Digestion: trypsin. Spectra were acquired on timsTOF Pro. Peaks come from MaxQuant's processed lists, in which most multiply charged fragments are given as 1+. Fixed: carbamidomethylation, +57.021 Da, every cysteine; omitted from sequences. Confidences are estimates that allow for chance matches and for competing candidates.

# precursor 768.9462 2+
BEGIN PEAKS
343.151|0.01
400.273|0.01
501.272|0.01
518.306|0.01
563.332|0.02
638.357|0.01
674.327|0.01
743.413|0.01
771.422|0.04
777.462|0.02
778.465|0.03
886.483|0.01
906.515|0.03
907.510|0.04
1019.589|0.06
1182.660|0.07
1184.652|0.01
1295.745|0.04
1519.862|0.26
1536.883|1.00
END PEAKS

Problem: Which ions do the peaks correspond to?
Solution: y3 +RPK = 400.273; y4 +Y = 563.332; y5 +K[+86.0368] = 777.462; y6 +E = 906.515; y7 +L = 1019.589; y8 +Y = 1182.660; y9 +L = 1295.745; b4 = 518.306; b4-NH3 = 501.272; b6-NH3 = 743.413; b9-H2O++ = 638.357; p = 1536.883

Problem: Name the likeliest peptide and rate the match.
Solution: QLLYLEK[+86.0368]YRPK
Certainty: 90%

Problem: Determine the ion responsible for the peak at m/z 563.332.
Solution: The ion y4 gives the peak at m/z 563.332; it corresponds to the last 4 residues (YRPK), charge 1+.

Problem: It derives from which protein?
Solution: Protein tyrosine phosphatase type IVA 1 (Ptp4a1, Q63739), residues 145 to 155; it is shared, with other genes numbering 1.

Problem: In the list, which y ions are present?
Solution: y3, y4, y5, y6, y7, y8 and y9.